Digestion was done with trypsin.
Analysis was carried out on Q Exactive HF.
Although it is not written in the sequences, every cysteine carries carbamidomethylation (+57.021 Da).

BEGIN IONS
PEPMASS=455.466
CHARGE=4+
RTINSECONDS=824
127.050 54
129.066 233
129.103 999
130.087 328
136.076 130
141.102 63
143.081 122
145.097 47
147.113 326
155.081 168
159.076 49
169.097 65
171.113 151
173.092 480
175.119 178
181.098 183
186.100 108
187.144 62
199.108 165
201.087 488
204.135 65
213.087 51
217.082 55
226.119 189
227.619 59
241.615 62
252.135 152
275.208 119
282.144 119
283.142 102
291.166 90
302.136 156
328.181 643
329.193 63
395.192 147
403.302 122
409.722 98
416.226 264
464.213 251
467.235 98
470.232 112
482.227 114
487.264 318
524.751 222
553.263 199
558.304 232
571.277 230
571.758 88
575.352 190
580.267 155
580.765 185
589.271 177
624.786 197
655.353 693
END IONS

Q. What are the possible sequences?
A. {"AETPTAAEDDNEGDKKK": 0.99}

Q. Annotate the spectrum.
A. 129.103 -> y1-18; 130.087 -> y1-17; 147.113 -> y1; 173.092 -> a2; 201.087 -> b2; 275.208 -> y2; 302.136 -> b3; 403.302 -> y3; 409.722 -> y7(2+); 467.235 -> y8(2+); 482.227 -> b5-18; 524.751 -> y9(2+); 553.263 -> b6-18; 571.277 -> b6; 575.352 -> y5; 580.267 -> y10-18(2+); 580.765 -> y10-18(2+) 13C; 589.271 -> y10(2+); 624.786 -> y11(2+)

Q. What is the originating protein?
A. Eukaryotic translation initiation factor 5B (EIF5B, O60841), residues 299 to 315.

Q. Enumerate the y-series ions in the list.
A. y1, y2, y3, y5, y7, y8, y9, y10 and y11.

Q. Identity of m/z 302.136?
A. That peak, m/z 302.136, is b3: the first 3 residues (AET), charge 1+.